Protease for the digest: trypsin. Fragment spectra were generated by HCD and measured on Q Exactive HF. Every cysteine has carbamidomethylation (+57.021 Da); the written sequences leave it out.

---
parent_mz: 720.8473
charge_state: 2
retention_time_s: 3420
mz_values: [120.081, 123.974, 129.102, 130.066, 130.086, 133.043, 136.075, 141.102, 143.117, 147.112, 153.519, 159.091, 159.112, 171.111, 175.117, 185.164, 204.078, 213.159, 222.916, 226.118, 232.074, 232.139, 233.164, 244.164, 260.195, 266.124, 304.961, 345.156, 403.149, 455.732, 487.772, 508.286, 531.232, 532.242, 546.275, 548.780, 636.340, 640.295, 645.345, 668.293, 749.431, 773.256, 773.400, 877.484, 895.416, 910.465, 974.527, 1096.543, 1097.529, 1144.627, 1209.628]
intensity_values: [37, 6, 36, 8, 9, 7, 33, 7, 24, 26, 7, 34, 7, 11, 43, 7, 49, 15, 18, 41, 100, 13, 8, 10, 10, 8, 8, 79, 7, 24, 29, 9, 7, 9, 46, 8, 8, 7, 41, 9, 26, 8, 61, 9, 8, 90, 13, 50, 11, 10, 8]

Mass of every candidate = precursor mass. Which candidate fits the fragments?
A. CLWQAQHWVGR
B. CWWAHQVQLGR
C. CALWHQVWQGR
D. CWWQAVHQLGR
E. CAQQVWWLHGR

C, which is CALWHQVWQGR.

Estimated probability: 99%
Peak identities: b2 at 232.074, y7 at 910.465, b3 at 345.156, y6 at 773.400, y8 at 1096.543, a2 at 204.078, y4 at 546.275, y1 at 175.117, y5 at 645.345, immonium W at 159.091, y7++ at 455.732, y2 at 232.139, b5 at 668.293, b8-H2O++ at 532.242, y8++ at 548.780, y9 at 1209.628, b7 at 895.416, HQ internal at 266.124, b4 at 531.232, a5 at 640.295, a1 at 133.043